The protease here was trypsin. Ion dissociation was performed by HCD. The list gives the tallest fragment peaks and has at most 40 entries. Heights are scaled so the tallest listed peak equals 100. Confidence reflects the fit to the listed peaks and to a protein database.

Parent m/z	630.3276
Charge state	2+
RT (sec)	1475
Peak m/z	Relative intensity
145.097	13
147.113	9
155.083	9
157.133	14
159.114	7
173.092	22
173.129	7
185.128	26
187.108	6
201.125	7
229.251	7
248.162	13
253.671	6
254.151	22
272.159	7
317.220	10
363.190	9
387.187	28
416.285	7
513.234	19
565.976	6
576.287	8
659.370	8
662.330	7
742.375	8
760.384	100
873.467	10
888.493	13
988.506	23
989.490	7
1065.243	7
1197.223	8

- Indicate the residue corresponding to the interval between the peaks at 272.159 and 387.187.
  The gap comes to 115.028. The residue that fits is aspartate (D), residue mass 115.027.

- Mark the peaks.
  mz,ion
145.097,a2
147.113,y1
155.083,b2-H2O
173.092,b2
173.129,int(TV-CO)
201.125,int(TV)
248.162,y2
254.151,b3-H2O
272.159,b3
363.190,y3
387.187,b4
513.234,int(PSNVD)
742.375,y7-H2O
760.384,y7
873.467,y8
988.506,y9

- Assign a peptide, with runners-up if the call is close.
  ATVDIPSNVDTK [near certain, 99%]

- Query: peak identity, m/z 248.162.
  m/z 248.162 is due to y2, that is, the last 2 residues (TK), charge 1+.

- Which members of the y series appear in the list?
  y1, y2, y3, y7, y8 and y9.

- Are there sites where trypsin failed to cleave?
  None present.